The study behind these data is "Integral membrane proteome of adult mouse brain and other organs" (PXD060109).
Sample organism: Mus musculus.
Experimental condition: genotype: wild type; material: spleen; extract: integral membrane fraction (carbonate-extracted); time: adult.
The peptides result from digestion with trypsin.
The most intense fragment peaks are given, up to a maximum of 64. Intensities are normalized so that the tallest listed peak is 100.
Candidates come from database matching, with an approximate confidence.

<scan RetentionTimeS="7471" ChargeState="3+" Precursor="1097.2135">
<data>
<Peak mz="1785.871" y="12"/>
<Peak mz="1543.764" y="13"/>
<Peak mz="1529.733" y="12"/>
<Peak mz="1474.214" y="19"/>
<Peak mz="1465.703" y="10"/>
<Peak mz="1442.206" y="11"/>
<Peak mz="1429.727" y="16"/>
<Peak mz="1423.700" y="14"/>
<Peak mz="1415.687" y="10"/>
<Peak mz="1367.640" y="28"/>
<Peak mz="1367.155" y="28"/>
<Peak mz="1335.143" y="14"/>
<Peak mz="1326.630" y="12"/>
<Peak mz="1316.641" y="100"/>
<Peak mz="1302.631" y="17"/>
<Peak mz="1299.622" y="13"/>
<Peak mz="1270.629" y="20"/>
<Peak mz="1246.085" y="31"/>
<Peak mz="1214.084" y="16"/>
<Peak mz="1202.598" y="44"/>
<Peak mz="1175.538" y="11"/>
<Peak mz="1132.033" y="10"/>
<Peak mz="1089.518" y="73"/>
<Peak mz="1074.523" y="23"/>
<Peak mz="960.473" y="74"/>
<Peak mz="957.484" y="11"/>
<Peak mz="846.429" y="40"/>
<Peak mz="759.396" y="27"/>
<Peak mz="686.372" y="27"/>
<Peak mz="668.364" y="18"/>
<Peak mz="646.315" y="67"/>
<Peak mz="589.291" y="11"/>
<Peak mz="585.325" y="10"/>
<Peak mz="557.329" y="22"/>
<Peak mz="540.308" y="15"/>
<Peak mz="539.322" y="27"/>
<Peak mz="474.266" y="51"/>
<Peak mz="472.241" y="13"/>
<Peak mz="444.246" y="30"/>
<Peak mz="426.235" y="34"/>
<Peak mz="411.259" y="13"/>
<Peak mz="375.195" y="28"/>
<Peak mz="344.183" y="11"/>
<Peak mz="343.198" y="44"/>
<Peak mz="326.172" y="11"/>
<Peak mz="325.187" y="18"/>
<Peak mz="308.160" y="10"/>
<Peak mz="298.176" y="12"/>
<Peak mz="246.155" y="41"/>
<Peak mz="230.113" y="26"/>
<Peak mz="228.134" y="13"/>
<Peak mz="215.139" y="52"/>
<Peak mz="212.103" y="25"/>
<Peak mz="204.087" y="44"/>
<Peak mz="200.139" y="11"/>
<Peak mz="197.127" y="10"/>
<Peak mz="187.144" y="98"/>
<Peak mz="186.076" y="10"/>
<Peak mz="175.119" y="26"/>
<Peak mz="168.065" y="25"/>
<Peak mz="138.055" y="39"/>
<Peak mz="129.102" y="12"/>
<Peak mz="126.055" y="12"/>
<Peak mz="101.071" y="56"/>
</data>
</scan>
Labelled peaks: y1 +R (175.12), y2 +A (246.16), y3 +E (375.20), y4 +V (474.27), y5 +D (589.29), y6 +G (646.32), y7 +L (759.40), y8 +S (846.43), y9 +N (960.47), y10 +E (1089.52), y11 +L (1202.60), y12 +N (1316.64), y13 +I (1429.73), y14 +N (1543.76), y16 +NQ (1785.87), y17²⁺ +K (957.48), y19²⁺ +SM[Oxidation] (1074.52), y20²⁺ +D (1132.03), y22²⁺ +DL (1246.09), y23²⁺ +I (1302.63), y24²⁺ +E (1367.16), y25²⁺ +L (1423.70), y26²⁺ +T (1474.21), b2 +TL (215.14), b3 +Q (343.20), b4 +T (444.25), b5 +L (557.33), b6 +E (686.37), y12-NH3 (1299.62), y23-CH4SO²⁺ (1270.63), y26-NH3²⁺ (1465.70), y27-NH3²⁺ (1529.73), b2-H2O (197.13), b3-H2O (325.19), b3-NH3 (326.17), b4-H2O (426.24), b5-H2O (539.32), b5-NH3 (540.31), b6-H2O (668.36), b21-NH3²⁺ (1214.08), a2 (187.14), internal NI-CO (200.14), internal QT-H2O (212.10), internal NI (228.13), internal QT (230.11), internal TLE (344.18), internal QTLE (472.24), immonium Q (101.07)
Suggested sequence: TLQTLEIDLDSM[Oxidation]KNQNINLENSLGDVEAR 0.99
Chemical formula: C136H229N39O53S | Explained intensity: 84% | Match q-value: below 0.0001 | From protein: Keratin, type I cytoskeletal 18 (Krt18, P05784) | Protein positions: 295-323 | Species: Mus musculus | Precursor neutral mass: 3288.619 Da | Order not shown by the fragments: T1-L2, D8-L9, S11-M12, N14-Q15